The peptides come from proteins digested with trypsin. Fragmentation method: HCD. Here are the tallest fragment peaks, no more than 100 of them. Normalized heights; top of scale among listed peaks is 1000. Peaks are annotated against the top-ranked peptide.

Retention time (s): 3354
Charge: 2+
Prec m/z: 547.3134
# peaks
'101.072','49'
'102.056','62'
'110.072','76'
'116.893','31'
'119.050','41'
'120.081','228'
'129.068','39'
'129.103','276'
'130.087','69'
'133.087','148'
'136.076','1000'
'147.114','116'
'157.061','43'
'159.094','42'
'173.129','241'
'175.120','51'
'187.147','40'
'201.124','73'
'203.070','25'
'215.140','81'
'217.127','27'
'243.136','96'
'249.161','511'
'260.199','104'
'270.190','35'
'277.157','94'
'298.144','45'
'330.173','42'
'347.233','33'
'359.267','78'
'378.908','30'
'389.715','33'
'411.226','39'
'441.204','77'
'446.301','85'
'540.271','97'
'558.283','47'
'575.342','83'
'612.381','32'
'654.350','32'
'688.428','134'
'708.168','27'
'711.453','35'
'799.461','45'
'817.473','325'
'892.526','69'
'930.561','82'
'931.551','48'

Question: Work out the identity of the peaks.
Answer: y1 = 147.114, y2 = 260.199, y3 = 359.267, y4 = 446.301, y5 = 575.342, y6 = 688.428, y7 = 817.473, y8 = 930.561, b2 = 277.157, y1-H2O = 129.103, y1-NH3 = 130.087, y4-NH3^2 = 215.140, y7-H2O = 799.461, a2 = 249.161, LE internal = 243.136, immonium E = 102.056, immonium Y = 136.076

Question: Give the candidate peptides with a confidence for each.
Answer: {"YLEIESVIK": "very strong, 99%"}

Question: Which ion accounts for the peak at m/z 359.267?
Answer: The peak at m/z 359.267 is the ion y3, which here means the last 3 residues (VIK), charge 1+.